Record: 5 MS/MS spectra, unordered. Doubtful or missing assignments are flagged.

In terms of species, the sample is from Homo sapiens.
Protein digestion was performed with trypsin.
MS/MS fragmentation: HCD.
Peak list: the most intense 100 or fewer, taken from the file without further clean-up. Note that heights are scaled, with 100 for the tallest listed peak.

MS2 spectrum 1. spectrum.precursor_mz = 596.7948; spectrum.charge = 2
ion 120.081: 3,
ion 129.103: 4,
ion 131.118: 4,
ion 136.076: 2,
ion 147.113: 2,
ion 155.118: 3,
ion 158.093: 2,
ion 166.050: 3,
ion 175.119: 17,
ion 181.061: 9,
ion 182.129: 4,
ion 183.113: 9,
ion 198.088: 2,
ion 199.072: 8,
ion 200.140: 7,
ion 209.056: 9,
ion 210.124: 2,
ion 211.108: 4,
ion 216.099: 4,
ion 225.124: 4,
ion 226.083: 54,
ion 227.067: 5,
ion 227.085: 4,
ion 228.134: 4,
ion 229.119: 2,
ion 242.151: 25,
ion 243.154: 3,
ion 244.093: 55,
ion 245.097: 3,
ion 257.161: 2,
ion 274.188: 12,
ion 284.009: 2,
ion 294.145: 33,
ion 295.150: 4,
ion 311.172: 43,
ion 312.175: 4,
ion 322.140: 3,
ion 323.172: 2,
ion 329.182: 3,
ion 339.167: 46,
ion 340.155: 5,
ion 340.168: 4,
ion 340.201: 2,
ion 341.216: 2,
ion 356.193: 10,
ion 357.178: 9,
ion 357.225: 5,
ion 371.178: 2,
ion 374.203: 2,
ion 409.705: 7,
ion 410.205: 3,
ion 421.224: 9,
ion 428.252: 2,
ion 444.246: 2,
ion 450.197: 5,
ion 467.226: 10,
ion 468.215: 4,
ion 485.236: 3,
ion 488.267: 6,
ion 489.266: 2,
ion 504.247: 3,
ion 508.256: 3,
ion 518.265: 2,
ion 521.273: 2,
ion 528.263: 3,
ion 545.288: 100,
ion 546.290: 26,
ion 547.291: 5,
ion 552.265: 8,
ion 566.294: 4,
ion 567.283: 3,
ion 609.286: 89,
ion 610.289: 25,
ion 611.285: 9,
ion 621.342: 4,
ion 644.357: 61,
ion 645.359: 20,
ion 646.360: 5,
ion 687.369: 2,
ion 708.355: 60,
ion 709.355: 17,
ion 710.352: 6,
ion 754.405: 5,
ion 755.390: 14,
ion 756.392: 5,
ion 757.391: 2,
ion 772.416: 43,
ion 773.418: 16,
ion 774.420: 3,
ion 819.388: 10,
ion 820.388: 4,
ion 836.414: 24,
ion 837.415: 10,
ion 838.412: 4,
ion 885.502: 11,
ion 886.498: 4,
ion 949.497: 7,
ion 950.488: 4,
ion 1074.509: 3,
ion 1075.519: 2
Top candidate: ENIQVGMM(ox)VR 0.98
Peak labels: 158.09: y1-NH3 | 175.12: y1 | 200.14: int(NI-CO) | 216.10: a2 | 226.08: b2-H2O | 227.07: b2-NH3 | 227.09: b2-H2O isotope | 228.13: int(NI) | 242.15: int(IQ) | 243.15: int(IQ) isotope | 244.09: b2 | 245.10: b2 isotope | 257.16: y2-NH3 | 274.19: y2 | 329.18: a3 | 339.17: b3-H2O | 340.17: b3-H2O isotope | 341.22: int(IQV) | 356.19: int(NIQ) | 357.18: b3 | 357.23: y3-CH4SO | 421.22: y3 | 467.23: b4-H2O | 468.22: b4-NH3 | 485.24: b4 | 488.27: y4-CH4SO | 489.27: y4-CH4SO isotope | 545.29: y5-CH4SO | 546.29: y5-CH4SO isotope | 547.29: y5-CH4SO 2nd isotope | 552.27: y4 | 566.29: b5-H2O | 567.28: b5-NH3 | 609.29: y5 | 610.29: y5 isotope | 644.36: y6-CH4SO | 645.36: y6-CH4SO isotope | 646.36: y6-CH4SO 2nd isotope | 708.36: y6 | 709.36: y6 isotope | 710.35: y6 2nd isotope | 772.42: y7-CH4SO | 773.42: y7-CH4SO isotope | 774.42: y7-CH4SO 2nd isotope | 819.39: y7-NH3 | 820.39: y7-NH3 isotope | 836.41: y7 | 837.42: y7 isotope | 838.41: y7 2nd isotope | 885.50: y8-CH4SO | 886.50: y8-CH4SO isotope | 949.50: y8

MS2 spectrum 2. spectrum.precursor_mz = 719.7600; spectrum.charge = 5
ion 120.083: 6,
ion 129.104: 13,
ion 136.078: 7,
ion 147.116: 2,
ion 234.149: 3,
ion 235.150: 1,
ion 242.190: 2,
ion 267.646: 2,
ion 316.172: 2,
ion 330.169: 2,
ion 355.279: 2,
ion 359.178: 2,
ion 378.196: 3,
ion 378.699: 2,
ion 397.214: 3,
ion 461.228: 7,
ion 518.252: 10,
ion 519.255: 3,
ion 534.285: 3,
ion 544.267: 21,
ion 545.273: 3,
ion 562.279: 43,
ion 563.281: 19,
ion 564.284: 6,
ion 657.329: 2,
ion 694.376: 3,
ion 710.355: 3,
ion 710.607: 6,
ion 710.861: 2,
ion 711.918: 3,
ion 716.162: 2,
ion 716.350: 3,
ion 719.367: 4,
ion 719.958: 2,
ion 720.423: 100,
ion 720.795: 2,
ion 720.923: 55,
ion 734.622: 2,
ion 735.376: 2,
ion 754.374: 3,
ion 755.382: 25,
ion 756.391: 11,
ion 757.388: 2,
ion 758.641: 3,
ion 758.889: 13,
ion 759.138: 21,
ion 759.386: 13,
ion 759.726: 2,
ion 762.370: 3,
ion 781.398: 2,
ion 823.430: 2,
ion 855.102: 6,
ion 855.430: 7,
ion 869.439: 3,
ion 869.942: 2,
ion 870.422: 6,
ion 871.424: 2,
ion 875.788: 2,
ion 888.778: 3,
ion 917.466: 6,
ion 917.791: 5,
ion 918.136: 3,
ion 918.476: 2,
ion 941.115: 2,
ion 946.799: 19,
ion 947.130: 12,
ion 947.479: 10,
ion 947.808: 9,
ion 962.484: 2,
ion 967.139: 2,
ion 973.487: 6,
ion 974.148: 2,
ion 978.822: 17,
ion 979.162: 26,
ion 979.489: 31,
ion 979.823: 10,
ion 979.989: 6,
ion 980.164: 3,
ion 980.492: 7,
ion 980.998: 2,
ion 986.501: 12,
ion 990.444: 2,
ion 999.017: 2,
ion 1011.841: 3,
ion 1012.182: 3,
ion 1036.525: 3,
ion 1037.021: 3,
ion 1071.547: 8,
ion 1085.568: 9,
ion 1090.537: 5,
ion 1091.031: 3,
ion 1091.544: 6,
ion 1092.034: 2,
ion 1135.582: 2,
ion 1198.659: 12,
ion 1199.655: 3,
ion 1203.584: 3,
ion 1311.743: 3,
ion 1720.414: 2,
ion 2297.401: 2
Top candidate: MLFATPPSSTYEKALGYFHRAEQVDPNFYSK 0.60
Peak labels: 120.08: imm(F) | 129.10: y1-H2O | 136.08: imm(Y) | 147.12: y1 | 234.15: y2 | 359.18: int(PNF) | 378.20: y6 2+ | 378.70: y6 2+ isotope | 397.21: y3 | 716.16: parent-H2O 5+ | 716.35: parent-NH3 5+ | 754.37: b14-NH3 2+ | 755.38: y6 | 756.39: y6 isotope | 757.39: y6 2nd isotope | 869.44: y14 2+ | 869.94: y14 2+ isotope | 870.42: y7 | 871.42: y7 isotope | 917.47: y23 3+ | 947.48: b25 3+ | 947.81: b25 3+ isotope | 978.82: y25 3+ | 979.16: y25 3+ isotope | 979.49: y25 3+ 2nd isotope | 979.82: y25 3+ 3rd isotope | 1071.55: b19 2+ | 1135.58: y19 2+

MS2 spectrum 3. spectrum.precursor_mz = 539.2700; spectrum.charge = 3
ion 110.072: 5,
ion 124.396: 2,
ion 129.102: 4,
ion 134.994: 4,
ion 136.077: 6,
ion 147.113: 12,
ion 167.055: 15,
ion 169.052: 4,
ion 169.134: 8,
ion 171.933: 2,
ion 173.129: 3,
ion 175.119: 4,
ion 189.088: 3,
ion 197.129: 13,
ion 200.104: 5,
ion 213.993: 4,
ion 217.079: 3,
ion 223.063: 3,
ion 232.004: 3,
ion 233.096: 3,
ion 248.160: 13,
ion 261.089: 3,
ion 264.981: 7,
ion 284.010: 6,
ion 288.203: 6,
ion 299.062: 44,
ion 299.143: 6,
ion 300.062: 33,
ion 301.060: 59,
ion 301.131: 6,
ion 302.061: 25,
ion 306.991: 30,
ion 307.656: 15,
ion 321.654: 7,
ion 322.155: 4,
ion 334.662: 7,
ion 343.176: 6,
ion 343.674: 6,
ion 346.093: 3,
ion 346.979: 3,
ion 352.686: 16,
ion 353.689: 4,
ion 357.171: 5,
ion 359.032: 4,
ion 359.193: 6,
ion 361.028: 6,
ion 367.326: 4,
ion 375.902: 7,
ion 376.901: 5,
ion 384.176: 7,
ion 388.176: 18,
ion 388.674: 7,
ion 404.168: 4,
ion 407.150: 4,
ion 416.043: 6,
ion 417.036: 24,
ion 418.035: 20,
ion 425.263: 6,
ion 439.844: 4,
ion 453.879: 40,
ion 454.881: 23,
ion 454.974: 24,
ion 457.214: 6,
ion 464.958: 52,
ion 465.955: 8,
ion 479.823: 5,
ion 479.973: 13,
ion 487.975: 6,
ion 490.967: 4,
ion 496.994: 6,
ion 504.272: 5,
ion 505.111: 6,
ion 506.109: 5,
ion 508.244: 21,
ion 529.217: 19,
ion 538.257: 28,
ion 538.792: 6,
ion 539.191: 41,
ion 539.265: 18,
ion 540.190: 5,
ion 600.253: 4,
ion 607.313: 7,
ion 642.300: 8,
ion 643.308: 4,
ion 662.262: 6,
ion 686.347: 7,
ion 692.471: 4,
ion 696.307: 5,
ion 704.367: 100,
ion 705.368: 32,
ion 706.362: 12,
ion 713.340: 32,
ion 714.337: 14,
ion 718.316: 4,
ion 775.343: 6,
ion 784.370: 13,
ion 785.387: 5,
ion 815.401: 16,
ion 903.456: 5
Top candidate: YHNNLAAQPVMQ(deam)TK 0.99
Peak labels: 110.07: imm(H) | 129.10: y1-H2O | 136.08: imm(Y) | 147.11: y1 | 248.16: y2 | 301.13: b2 | 321.65: b5 2+ | 322.16: b5 2+ isotope | 352.69: y6 2+ | 357.17: b6 2+ | 359.19: y3-H2O | 384.18: b7-NH3 2+ | 457.21: int(PVMQ(deam)) | 508.24: y4 | 529.22: b4 | 539.27: parent 3+ | 607.31: y5 | 642.30: b5 | 643.31: b5 isotope | 686.35: y6-H2O | 696.31: b6-NH3 | 704.37: y6 | 705.37: y6 isotope | 713.34: b6 | 784.37: b7 | 815.40: y7-NH3 | 903.46: y8

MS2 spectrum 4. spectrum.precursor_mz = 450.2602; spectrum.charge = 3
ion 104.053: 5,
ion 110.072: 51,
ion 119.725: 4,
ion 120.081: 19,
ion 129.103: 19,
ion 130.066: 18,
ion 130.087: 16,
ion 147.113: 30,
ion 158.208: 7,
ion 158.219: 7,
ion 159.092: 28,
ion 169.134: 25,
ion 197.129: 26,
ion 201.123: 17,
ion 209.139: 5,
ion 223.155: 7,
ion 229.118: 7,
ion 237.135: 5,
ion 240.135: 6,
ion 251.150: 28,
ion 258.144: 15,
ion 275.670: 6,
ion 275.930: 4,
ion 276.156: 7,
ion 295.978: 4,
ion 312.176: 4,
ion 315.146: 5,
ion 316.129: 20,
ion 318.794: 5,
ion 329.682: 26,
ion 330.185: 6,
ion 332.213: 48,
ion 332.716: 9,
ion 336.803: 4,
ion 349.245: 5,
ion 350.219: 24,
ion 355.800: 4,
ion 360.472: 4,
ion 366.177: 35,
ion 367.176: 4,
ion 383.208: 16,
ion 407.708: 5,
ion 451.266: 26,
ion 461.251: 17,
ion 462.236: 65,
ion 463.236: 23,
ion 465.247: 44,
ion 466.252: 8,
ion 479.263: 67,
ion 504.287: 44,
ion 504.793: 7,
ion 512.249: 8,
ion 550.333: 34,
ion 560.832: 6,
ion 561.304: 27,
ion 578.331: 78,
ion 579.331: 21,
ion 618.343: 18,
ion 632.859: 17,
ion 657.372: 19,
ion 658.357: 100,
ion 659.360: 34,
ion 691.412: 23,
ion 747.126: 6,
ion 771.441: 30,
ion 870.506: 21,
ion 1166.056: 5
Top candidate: LDLHVIPVWQ(deam)K 0.99
Peak labels: 110.07: imm(H) | 129.10: y1-H2O | 130.09: y1-NH3 | 147.11: y1 | 159.09: imm(W) | 169.13: int(PV-CO) | 197.13: int(PV) | 201.12: a2 | 209.14: int(HV-CO) | 223.16: int(LH-CO) | 229.12: b2 | 237.14: int(HV) | 240.14: b4 2+ | 251.15: int(LH) | 258.14: y2-H2O | 276.16: y2 | 316.13: int(WQ(deam)) | 329.68: y5 2+ | 330.19: y5 2+ isotope | 350.22: int(LHV) | 366.18: int(DLH) | 383.21: int(PVW) | 451.27: a4 | 461.25: b4-H2O | 462.24: y3 | 463.24: y3 isotope | 465.25: int(DLHV) | 466.25: int(DLHV) isotope | 479.26: b4 | 504.29: y8 2+ | 504.79: y8 2+ isotope | 512.25: int(PVWQ(deam)) | 550.33: a5 | 560.83: y9 2+ | 561.30: y4 | 578.33: b5 | 579.33: b5 isotope | 618.34: y10 2+ | 658.36: y5 | 659.36: y5 isotope | 691.41: b6 | 771.44: y6 | 870.51: y7

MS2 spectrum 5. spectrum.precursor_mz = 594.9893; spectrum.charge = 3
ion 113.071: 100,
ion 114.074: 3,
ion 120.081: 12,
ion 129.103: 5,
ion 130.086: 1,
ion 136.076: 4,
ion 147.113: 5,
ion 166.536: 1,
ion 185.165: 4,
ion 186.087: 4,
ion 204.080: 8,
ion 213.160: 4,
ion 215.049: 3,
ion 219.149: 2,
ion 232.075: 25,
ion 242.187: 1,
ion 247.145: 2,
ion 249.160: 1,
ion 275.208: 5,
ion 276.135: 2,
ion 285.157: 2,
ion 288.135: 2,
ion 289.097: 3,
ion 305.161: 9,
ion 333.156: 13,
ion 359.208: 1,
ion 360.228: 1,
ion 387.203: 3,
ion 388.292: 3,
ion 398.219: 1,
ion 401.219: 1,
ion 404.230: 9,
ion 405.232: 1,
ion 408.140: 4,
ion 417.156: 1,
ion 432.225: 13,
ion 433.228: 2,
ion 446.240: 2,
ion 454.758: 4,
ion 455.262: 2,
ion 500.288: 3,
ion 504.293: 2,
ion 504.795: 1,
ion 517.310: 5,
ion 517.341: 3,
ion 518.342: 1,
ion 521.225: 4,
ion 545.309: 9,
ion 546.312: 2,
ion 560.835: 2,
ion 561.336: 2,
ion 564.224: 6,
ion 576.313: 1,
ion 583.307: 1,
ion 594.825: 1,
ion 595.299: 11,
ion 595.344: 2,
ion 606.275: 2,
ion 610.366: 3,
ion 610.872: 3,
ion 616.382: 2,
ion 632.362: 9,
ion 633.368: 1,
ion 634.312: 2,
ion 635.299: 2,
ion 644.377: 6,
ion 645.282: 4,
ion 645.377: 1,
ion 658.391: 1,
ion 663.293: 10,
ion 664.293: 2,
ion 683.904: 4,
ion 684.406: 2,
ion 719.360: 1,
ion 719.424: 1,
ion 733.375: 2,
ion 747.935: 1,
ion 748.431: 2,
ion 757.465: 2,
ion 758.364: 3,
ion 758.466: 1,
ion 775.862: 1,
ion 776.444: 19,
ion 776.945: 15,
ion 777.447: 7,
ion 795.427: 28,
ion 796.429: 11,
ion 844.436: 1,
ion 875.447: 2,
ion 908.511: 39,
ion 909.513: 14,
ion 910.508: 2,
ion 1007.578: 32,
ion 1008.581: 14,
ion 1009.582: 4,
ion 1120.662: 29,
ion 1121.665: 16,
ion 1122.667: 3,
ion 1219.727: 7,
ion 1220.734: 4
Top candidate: (carb)-GMGGAFVLVLYDEIKK 0.50; else (carb)-GMGGAFVLVLYDELKK 0.50
Peak labels (first sequence): 120.08: imm(F) | 129.10: y1-H2O | 130.09: y1-NH3 | 136.08: imm(Y) | 147.11: y1 | 185.17: int(VL-CO) | 186.09: int(GGA) | 204.08: a2 | 213.16: int(VL) | 219.15: int(FV-CO) | 232.08: b2 | 242.19: int(IK) | 247.15: int(FV) | 275.21: y2 | 276.14: int(GAF) | 289.10: b3 | 333.16: int(GGAF) | 360.23: int(FVL) | 388.29: y3 | 398.22: y6 2+ | 408.14: int(YDE) | 417.16: b5 | 454.76: y7 2+ | 455.26: y7 2+ isotope | 504.29: y8 2+ | 504.80: y8 2+ isotope | 517.34: y4 | 518.34: y4 isotope | 521.23: int(LYDE) | 560.84: y9 2+ | 561.34: y9 2+ isotope | 564.22: b6 | 610.37: y10 2+ | 610.87: y10 2+ isotope | 632.36: y5 | 633.37: y5 isotope | 635.30: a7 | 645.28: b7-H2O | 663.29: b7 | 664.29: b7 isotope | 683.90: y11 2+ | 684.41: y11 2+ isotope | 719.42: y12 2+ | 747.94: y13 2+ | 748.43: y13 2+ isotope | 758.36: b8-H2O | 776.44: y14 2+ | 776.95: y14 2+ isotope | 777.45: y14 2+ 2nd isotope | 795.43: y6 | 796.43: y6 isotope | 875.45: b9 | 908.51: y7 | 909.51: y7 isotope | 1007.58: y8 | 1008.58: y8 isotope | 1009.58: y8 2nd isotope | 1120.66: y9 | 1121.67: y9 isotope | 1122.67: y9 2nd isotope | 1219.73: y10 | 1220.73: y10 isotope